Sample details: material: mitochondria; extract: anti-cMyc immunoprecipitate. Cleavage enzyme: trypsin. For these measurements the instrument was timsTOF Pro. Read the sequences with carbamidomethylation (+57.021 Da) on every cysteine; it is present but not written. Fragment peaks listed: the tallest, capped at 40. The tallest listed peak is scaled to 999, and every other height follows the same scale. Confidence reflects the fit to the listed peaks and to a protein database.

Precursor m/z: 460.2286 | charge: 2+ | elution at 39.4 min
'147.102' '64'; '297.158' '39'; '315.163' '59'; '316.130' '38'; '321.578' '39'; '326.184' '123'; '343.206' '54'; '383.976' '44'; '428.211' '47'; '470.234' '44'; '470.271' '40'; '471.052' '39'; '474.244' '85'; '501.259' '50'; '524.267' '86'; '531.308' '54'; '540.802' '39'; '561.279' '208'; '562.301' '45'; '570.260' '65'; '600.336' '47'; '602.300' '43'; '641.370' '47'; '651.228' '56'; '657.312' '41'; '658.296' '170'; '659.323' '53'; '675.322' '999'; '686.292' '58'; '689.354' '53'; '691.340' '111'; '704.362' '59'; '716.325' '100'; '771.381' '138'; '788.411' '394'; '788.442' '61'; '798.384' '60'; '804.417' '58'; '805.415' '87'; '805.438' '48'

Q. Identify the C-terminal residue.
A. R, arginine.

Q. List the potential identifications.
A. MLNSMPAR
How sure: 0.99

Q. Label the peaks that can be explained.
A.
m/z 343.206: y3
m/z 474.244: y4
m/z 561.279: y5
m/z 675.322: y6
m/z 788.411: y7
m/z 326.184: y3-NH3
m/z 657.312: y6-H2O
m/z 658.296: y6-NH3
m/z 771.381: y7-NH3
m/z 315.163: LNS internal
m/z 316.130: SMP internal

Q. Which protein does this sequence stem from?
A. Peroxisomal biogenesis factor 11 (pex11, Q10333), residues 16 to 23.

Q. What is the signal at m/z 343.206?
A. The peak at m/z 343.206 comes from y3, that is, the last 3 residues (PAR), charge 1+.